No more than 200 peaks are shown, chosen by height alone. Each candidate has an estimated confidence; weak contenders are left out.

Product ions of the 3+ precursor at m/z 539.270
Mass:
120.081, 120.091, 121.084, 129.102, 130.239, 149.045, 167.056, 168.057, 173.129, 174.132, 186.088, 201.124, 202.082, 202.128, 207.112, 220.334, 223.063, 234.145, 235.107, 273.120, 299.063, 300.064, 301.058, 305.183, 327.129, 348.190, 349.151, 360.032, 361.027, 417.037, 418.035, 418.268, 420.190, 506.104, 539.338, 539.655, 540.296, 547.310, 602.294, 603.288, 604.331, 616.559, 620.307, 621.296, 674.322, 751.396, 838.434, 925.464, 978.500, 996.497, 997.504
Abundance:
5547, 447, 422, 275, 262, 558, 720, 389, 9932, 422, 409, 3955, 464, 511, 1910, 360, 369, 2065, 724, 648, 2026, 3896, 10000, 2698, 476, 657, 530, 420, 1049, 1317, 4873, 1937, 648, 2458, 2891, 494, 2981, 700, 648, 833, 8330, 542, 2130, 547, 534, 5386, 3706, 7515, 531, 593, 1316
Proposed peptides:
1. SLFSNAASSFGEIASK (almost certain)
Elemental formula: C71H110N18O25 | Share of listed intensity explained: 62% | Bonds covered: 11 of 15 | Protein match: E3 SUMO-protein ligase RanBP2-like (LOC113492734, A0A7E5VD10) | Position in protein: 2444-2459 | Neutral mass: 1614.788 Da | Residues whose order the peaks leave open: S1-L2, S4-A6, S15-K16
Explained peaks: {"173.129": "a2", "604.331": "y6", "925.464": "y9", "120.081": "Imm-F", "751.396": "y7", "201.124": "b2", "838.434": "y8", "305.183": "y3", "620.307": "b6", "234.145": "y2", "418.268": "y4", "207.112": "int. FS-28", "235.107": "int. FS", "547.310": "y5", "348.190": "b3", "420.190": "int. FSNA", "602.294": "b6-18", "273.120": "int. SNA", "996.497": "y10", "674.322": "b7-17", "978.500": "y10-18", "349.151": "int. FSN", "202.128": "b2 M+1", "202.082": "int. SN", "174.132": "a2 M+1", "121.084": "Imm-F M+1", "186.088": "int. NA", "129.102": "y1-18"}

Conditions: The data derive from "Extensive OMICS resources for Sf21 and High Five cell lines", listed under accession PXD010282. Species in the dataset: Spodoptera frugiperda and Trichoplusia ni. Cleaved with trypsin. The peak lists were processed by MaxQuant, which moves fragments of known charge to their 1+ m/z.